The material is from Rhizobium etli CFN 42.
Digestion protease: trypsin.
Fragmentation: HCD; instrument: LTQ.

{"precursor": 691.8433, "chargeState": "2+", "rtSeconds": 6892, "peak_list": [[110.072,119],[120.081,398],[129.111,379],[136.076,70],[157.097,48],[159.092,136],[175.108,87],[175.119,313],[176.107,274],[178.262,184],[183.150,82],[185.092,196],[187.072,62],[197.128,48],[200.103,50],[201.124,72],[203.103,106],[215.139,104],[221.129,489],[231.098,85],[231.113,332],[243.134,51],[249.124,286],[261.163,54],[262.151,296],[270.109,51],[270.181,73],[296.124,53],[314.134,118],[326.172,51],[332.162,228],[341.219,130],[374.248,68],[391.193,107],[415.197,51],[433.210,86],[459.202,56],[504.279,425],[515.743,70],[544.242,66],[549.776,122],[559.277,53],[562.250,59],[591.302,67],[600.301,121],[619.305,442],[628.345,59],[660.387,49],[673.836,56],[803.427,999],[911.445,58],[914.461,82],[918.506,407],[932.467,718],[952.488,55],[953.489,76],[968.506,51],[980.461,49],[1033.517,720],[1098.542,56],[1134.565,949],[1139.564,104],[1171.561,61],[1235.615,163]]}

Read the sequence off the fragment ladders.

The neutral mass is 1381.672 Da for the 2+ precursor at m/z 691.8433.

Start at 19.018 (water plus a proton) and follow the y series from the C-terminus:
y1 175.119: +156.101 = R
y2 262.151: +87.032 = S
y3 391.193: +129.042 = E
y4 504.279: +113.086 = L/I
y5 619.305: +115.026 = D
y7 803.427: +184.122 = possibly A + L/I
y8 932.467: +129.040 = E
y9 1033.517: +101.050 = T
y10 1134.565: +101.048 = T
y11 1235.615: +101.050 = T
What remains between the final y ion and the whole peptide (MH+)? 147.06 = F

So far the sequence reads FTTTE{184.122}DLESR, with masses in place of the unread parts. L = Leu or Ile.

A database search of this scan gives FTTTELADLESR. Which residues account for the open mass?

- LA: calculated 184.121, observed 184.122
Peptide mass: 1381.673 Da (calculated).

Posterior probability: 0.99
Identified fragments:
175.119  y1+
262.151  y2+
391.193  y3+
504.279  y4+
619.305  y5+
803.427  y7+
932.467  y8+
1033.517  y9+
1134.565  y10+
1235.615  y11+
249.124  b2+
914.461  y8-H2O+
559.277  y10-NH3++
231.113  b2-H2O+
332.162  b3-H2O+
433.210  b4-H2O+
562.250  b5-H2O+
221.129  a2+
175.108  int(TT-CO)
185.092  int(TT-H2O)
187.072  int(AD)
203.103  int(TT)
215.139  int(EL-CO)
231.098  int(TE)
243.134  int(EL)
120.081  imm. F